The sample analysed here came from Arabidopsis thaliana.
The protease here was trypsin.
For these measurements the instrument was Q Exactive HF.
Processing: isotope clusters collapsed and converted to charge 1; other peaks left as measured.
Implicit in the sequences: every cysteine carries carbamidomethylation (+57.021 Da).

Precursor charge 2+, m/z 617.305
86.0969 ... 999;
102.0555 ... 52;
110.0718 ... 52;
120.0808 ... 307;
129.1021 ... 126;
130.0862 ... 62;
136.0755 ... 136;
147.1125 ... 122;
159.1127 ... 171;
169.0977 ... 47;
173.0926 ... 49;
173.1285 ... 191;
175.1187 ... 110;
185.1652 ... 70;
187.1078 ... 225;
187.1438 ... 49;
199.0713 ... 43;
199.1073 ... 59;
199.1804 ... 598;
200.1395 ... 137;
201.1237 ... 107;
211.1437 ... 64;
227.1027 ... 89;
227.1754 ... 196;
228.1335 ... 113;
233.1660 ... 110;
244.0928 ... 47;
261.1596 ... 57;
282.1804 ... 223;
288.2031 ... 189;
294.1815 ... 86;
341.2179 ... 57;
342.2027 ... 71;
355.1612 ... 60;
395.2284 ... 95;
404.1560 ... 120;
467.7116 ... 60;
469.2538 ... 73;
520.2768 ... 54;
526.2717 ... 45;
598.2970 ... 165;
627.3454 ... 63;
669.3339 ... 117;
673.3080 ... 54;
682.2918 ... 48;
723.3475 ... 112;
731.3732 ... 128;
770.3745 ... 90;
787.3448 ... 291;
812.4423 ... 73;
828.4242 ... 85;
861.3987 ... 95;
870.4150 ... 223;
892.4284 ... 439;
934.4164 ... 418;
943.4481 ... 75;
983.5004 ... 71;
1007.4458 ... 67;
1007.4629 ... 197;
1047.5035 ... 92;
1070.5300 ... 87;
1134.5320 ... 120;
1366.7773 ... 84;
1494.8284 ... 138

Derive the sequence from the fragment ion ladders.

The precursor ion at m/z 617.305 carries charge 2+, so its neutral mass is 1232.595 Da.

For the y series, read from the C-terminus and start from water plus a proton (19.018):
y1 147.1125: +128.0947 = K
y2 294.1815: +147.0690 = F
y3 395.2284: +101.0469 = T
y4 526.2717: +131.0433 = M
y5 673.3080: +147.0363 = M(+15.99)
y6 787.3448: +114.0368 = N
y7 934.4164: +147.0716 = F
y8 1047.5035: +113.0871 = L/I
y9 1134.5320: +87.0285 = S
Subtract the last y ion from the whole peptide (MH+): 99.07 = V

Result: VSLFNM(+15.99)MTFK, 1232.593 Da (calculated). The steps do not tell L from I, so the letters chosen there are not shown by the ladders.

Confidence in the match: 90%
Alternatives: VSLFNMM(+15.99)TFK (10%)
Fragment matches for the first candidate: 86.0969 is immonium L/I | 120.0808 is immonium F | 129.1021 is y1-H2O+ | 130.0862 is y1-NH3+ | 147.1125 is y1+ | 159.1127 is a2+ | 169.0977 is b2-H2O+ | 187.1078 is b2+ | 282.1804 is b3-H2O+ | 294.1815 is y2+ | 395.2284 is y3+ | 467.7116 is y7++ | 526.2717 is y4+ | 673.3080 is y5+ | 723.3475 is y6-CH4SO+ | 787.3448 is y6+ | 870.4150 is y7-CH4SO+ | 934.4164 is y7+ | 983.5004 is y8-CH4SO+ | 1047.5035 is y8+ | 1070.5300 is y9-CH4SO+ | 1134.5320 is y9+